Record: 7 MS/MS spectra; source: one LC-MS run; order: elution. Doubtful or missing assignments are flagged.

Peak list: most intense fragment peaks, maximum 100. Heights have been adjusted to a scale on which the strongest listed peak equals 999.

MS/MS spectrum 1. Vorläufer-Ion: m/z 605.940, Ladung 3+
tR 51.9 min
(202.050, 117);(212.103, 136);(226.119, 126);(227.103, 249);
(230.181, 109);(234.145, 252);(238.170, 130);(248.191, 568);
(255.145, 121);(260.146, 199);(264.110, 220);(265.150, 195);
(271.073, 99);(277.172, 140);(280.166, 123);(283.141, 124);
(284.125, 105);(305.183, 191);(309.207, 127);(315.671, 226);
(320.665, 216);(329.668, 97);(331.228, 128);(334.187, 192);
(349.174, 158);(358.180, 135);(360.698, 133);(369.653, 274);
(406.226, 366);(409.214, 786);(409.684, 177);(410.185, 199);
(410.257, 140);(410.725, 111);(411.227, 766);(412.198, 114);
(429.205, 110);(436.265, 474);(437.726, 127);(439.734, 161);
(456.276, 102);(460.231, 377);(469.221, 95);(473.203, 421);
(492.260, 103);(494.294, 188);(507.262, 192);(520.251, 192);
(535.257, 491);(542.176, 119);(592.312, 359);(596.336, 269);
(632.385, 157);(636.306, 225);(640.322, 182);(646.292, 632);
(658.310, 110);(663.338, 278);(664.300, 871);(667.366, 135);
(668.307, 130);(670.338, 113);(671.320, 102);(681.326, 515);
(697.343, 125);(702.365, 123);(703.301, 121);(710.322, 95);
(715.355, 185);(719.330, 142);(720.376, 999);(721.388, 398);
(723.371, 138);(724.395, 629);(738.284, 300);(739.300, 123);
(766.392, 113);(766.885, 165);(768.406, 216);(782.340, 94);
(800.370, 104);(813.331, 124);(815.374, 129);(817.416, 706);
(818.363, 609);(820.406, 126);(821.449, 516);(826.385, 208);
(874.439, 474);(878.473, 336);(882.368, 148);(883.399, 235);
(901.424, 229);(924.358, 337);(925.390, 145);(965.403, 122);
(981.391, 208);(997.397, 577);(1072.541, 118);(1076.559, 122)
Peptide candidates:
- DAPVHGS[Phospho]PTGPGAWTASK - 98%
Formula: C76H115N22O28P
Cleavages seen: 12 of 17
Measured neutral mass: 1814.798 Da
Order not fixed by the main ion series: D1-A2, V4-H5, G6-S7, P8-T9, S17-K18
Ions assigned:
y7	720.376
y8^2	409.214
y8	817.416
b7-H3PO4	646.292
y9	874.439
y4	406.226
y5	592.312
b9-H2O	924.358
y6	663.338
y2	234.145
b10-H3PO4	901.424
b10-H2O	981.391
int(PVH)	334.187
b5	520.251
y3	305.183
int(GPG)	212.103
y16^2	815.374
y9^2	437.726
int(PGA)	226.119
int(GPGA)	283.141
y7-H2O	702.365
y11	1072.541
int(PGAW)	412.198
y16-H3PO4^2	766.392
y9-NH3^2	429.205
b3	284.125
a5	492.260

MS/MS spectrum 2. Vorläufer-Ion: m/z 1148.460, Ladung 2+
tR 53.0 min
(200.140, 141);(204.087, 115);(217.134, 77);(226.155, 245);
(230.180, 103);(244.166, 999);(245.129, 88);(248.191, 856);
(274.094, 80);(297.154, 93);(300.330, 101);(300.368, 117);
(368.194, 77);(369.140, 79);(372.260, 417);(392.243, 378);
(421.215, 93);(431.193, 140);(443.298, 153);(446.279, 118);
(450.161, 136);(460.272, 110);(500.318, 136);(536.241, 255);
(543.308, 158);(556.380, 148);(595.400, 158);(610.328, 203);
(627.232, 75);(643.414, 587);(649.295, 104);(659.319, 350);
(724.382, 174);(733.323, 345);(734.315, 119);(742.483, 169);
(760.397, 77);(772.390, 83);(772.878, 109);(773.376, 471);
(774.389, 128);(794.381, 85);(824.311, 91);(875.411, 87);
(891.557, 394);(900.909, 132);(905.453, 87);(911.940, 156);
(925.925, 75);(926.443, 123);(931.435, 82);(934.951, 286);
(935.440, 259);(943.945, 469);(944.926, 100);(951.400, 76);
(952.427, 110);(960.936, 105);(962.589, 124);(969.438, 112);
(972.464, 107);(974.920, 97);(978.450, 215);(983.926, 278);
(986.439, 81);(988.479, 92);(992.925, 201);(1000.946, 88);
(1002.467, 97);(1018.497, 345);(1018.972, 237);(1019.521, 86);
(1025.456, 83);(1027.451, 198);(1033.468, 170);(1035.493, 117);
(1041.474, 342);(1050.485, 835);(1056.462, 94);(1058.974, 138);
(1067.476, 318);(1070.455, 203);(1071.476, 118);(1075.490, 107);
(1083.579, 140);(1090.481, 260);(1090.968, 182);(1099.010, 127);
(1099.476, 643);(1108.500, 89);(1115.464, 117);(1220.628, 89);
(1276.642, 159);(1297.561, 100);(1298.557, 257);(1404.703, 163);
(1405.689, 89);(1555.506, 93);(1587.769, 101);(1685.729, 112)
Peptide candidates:
- SGS[Phospho]PSDNS[Phospho]GAEEM[Oxidation]EVSLAKPK - 55%
- S[Phospho]GSPSDNS[Phospho]GAEEM[Oxidation]EVSLAKPK - 40%
Measured neutral mass: 2294.905 Da
Ions assigned for the leading candidate:
y2	244.166
parent-H3PO4^2	1099.476
y6	643.414
y18-H3PO4^2	943.945
y3	372.260
y18-H2O^2	983.926
y2-H2O	226.155
y18^2	992.925
y19-H3PO4^2	1027.451
y7	742.483
y13	1404.703
y11	1276.642
y4	443.298
y5	556.380
y15	1685.729
y18-CH4SO^2	960.936
y15-H3PO4	1587.769
b15-H3PO4	1555.506
y15-H3PO4^2	794.381
b7-H3PO4	627.232

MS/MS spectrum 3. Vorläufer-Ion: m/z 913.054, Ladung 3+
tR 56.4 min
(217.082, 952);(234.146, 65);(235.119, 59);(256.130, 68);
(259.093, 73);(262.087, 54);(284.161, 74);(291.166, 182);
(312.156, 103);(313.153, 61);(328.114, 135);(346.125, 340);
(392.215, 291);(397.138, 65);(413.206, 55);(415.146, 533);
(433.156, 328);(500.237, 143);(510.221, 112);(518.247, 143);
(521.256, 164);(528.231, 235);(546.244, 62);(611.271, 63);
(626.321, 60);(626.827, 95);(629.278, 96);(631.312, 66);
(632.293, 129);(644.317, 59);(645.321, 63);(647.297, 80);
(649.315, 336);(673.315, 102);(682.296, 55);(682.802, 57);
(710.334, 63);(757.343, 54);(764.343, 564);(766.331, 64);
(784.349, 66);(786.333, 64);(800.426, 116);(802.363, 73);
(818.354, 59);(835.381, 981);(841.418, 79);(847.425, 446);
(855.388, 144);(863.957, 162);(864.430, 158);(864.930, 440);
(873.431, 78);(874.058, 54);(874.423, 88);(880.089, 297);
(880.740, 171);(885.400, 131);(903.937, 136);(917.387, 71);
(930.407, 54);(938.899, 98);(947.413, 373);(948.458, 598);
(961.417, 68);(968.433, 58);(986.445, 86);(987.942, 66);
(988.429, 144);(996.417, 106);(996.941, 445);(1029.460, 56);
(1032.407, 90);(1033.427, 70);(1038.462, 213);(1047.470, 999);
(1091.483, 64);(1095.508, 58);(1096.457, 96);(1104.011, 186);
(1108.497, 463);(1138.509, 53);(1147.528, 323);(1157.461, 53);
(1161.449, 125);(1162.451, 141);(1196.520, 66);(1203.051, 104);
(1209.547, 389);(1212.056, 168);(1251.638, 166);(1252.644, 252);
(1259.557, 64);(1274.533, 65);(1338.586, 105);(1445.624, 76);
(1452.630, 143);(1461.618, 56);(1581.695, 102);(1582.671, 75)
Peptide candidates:
- SEESITVS[Phospho]DKENETC[Carbamidomethyl]LADQETGSK - 99%
Formula: C105H174N29O52PS
Cleavages seen: 18 of 23
Measured neutral mass: 2736.140 Da
Order not fixed by the main ion series: S1-E2, V7-D9, K10-E11, S23-K24
Ions assigned:
y19-H3PO4^2	1047.470
y8	835.381
b2	217.082
y9	948.458
y7	764.343
b4-H2O	415.146
y10	1108.497
y18-H3PO4^2	996.941
y11	1209.547
y17-H3PO4^2	947.413
b3	346.125
y6	649.315
b4	433.156
y21-H3PO4^2	1147.528
y4	392.215
b5-H2O	528.231
y20-H3PO4^2	1104.011
y3	291.166
y22-H3PO4^2	1212.056
y5	521.256
y15^2	855.388
a5	518.247
y13	1452.630
b3-H2O	328.114
y6-NH3	632.293
y12	1338.586
b6-H2O	629.278
y19^2	1096.457
b6	647.297
int(EE)	259.093
y21^2	1196.520
y6-H2O	631.312
y2	234.146
y10-NH3	1091.483
b5	546.244
y8-NH3	818.354
b9-H3PO4	930.407
int(TC[Carbamidomethyl])	262.087

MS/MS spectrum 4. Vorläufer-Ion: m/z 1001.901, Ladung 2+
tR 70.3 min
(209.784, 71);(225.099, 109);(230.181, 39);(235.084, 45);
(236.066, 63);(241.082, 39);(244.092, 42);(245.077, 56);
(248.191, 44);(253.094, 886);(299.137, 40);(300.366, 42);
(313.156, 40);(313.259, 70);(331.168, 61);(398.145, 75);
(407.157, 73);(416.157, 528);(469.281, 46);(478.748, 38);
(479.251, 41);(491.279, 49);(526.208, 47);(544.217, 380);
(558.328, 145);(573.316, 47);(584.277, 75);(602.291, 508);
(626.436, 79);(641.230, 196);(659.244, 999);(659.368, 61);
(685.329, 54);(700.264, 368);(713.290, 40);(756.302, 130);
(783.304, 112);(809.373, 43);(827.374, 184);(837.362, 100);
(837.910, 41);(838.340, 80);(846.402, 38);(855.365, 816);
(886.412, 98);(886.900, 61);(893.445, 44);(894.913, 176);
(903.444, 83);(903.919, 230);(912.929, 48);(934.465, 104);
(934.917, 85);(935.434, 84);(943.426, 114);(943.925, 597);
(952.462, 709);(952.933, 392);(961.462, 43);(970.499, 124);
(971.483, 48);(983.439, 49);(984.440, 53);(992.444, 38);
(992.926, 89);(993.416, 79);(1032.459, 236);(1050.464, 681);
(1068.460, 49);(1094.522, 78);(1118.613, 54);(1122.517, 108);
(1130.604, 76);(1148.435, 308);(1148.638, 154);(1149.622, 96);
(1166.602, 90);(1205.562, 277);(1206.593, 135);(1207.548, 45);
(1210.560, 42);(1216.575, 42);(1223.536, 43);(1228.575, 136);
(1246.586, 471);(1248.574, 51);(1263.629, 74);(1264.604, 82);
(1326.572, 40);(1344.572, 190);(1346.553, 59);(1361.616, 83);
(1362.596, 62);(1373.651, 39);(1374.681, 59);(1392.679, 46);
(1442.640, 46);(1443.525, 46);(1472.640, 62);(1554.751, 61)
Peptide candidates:
- DHYQDPVPGIT[Phospho]PSSS[Phospho]SR - 50%
- DHYQDPVPGIT[Phospho]PSSSS[Phospho]R - 25%
- DHYQDPVPGIT[Phospho]PSS[Phospho]SSR - 15%
- DHYQDPVPGIT[Phospho]PS[Phospho]SSSR - 10%
Measured neutral mass: 2001.787 Da
Ions assigned for the leading candidate:
b5	659.244
b2	253.094
b7	855.365
y10-H3PO4	1050.464
b3	416.157
y6-H3PO4	602.291
y12-H3PO4	1246.586
b4	544.217
y6	700.264
y10	1148.435
b11-H3PO4	1205.562
b5-H2O	641.230
y12	1344.572
a7	827.374
b6	756.302
y7-H3PO4	783.304
a2	225.099
b10	1122.517
b7-H2O	837.362
y13-H3PO4	1361.616
b7-NH3	838.340
a10	1094.522
b3-H2O	398.145
int(YQD)	407.157
y3-H3PO4	331.168
b4-H2O	526.208
b2-H2O	235.084
int(QD)	244.092
y12-H2O	1326.572

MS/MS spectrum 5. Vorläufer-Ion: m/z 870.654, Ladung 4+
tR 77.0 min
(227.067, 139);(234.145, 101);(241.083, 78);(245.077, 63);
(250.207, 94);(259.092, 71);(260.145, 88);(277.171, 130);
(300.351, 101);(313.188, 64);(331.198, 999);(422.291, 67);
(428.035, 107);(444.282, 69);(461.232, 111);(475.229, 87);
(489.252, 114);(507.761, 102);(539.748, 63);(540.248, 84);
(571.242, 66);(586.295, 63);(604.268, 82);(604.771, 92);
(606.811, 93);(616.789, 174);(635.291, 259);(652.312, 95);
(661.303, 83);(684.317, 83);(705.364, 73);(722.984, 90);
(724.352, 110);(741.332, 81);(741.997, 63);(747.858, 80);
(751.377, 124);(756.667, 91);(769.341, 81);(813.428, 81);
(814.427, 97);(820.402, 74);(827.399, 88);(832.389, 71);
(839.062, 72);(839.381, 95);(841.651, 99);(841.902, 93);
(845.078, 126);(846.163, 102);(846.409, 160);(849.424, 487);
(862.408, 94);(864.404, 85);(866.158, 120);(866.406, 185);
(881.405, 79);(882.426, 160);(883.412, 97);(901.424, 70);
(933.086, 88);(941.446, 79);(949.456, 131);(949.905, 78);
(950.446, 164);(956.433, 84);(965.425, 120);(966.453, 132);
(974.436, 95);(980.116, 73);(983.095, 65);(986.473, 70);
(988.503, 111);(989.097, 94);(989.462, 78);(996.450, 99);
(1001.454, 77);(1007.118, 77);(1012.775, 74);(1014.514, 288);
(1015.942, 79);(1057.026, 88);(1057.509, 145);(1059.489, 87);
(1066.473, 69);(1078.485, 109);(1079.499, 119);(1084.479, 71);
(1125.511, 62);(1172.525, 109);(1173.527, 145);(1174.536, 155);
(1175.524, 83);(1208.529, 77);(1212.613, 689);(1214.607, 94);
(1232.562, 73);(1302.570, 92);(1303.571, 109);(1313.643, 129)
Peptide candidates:
- GLLSNHTGS[Phospho]PRS[Phospho]PSTTYLHTPTPSEDAAIPSK - 70%
- GLLS[Phospho]NHTGSPRS[Phospho]PSTTYLHTPTPSEDAAIPSK - 15%
- other - 15%
Measured neutral mass: 3478.587 Da
Ions assigned for the leading candidate:
y3	331.198
y12	1212.613
b9-H3PO4	849.424
y10	1014.514
b12-H3PO4^2	635.291
parent-H2O^4 iso1	866.406
parent-H3PO4^4 iso1	846.409
b18-H3PO4^2	966.453
y23^3	845.078
parent-H2O^4	866.158
b26^3	965.425
parent-H3PO4^4	846.163
y10^2	507.761
y2	234.145
b27^3	989.097
y12^2	606.811
b20^3	756.667
b19^3	722.984
y20^2	1057.026
b17-H2O^2	949.905
b28^3	1012.775
b7-H2O	705.364
y4	444.282
y3-H2O	313.188

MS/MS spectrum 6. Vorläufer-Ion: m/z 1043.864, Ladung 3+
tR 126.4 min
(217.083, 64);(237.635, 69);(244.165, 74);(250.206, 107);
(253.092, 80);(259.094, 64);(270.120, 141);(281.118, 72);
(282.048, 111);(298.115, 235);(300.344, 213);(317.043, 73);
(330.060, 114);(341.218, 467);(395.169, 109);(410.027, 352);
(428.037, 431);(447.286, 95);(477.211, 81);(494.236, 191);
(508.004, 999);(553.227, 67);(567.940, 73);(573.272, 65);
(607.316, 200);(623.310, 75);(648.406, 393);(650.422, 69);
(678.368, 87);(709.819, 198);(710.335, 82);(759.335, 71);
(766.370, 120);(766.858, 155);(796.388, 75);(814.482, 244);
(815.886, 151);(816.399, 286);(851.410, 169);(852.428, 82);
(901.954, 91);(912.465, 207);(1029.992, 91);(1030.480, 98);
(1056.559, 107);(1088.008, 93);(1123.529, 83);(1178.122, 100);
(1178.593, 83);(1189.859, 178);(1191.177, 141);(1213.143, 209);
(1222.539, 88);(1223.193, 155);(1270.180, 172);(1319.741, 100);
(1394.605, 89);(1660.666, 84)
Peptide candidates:
- NS[Phospho]NPVIAELSQAINSGTLLSKPS[Phospho]PPLPPK - 90%
Formula: C132H223N35O48P2
Cleavages seen: 7 of 28
Measured neutral mass: 3128.570 Da
Order not fixed by the main ion series: N1-S2, N3-I6, A7-L9, S10-K21, P22-S23, P24-L26, P28-K29
Ions assigned:
y3	341.218
y6	648.406
y8-H3PO4	814.482
b3-H3PO4	298.115
y23^2	1213.143
y8	912.465
b6-H3PO4	607.316
b5-H3PO4	494.236
b2	282.048
b4-H3PO4	395.169
y20^2	1056.559
y2	244.165

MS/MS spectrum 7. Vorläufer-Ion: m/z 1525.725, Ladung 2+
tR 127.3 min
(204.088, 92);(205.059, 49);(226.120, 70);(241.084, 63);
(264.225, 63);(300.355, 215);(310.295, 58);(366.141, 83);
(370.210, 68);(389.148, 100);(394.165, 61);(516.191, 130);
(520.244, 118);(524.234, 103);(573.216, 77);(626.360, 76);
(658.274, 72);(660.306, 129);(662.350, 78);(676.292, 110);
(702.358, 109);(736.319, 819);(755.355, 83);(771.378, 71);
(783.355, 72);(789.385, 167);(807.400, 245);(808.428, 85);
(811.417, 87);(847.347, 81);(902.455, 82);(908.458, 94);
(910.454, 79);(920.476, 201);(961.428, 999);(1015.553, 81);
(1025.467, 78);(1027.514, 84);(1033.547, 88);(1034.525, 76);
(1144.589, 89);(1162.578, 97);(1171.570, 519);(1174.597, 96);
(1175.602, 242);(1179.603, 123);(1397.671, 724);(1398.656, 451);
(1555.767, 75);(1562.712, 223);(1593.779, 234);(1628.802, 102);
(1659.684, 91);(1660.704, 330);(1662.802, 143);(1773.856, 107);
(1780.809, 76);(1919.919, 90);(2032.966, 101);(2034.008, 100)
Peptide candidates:
- DFSGLSSLLLEQS[Phospho]PVPEPLPQPDFDDK - 90%
Formula: C134H205N30O49P
Cleavages seen: 11 of 26
Measured neutral mass: 3049.435 Da
Order not fixed by the main ion series: D1-L5, S6-L8, Q12-S13, P14-V15, P16-E17, P18-L19, P20-Q21, P22-D23, F24-K27
Ions assigned:
y8	961.428
y6	736.319
y12	1397.671
y10	1171.570
b8	807.400
y14	1593.779
b9	920.476
b8-H2O	789.385
y15-H3PO4	1662.802
b5	520.244
b7-H2O	676.292
y4	524.234
y18-H3PO4	2032.966
b4-H2O	389.148
b11	1162.578
y17-H3PO4	1919.919
b11-H2O	1144.589
b10	1033.547
b9-H2O	902.455
b10-H2O	1015.553
y7-NH3	847.347
int(PEPLPQ)	662.350
int(PQ)	226.120

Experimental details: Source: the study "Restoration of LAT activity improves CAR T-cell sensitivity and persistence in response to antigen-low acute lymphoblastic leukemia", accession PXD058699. This one is from Homo sapiens. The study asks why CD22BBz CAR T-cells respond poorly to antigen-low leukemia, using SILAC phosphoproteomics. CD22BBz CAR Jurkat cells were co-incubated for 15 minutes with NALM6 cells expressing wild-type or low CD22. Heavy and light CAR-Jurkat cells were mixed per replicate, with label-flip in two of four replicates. Experimental condition: strain: Jurkat (CD22BBz CAR clone) co-incubated with NALM6; material: cells; time: 15 min co-incubation; extract: phosphopeptides (TiO2 and Fe-NTA enrichment); fraction: high pH fraction 6. Protease used: trypsin. Data were collected with HCD fragmentation on Q Exactive HF-X.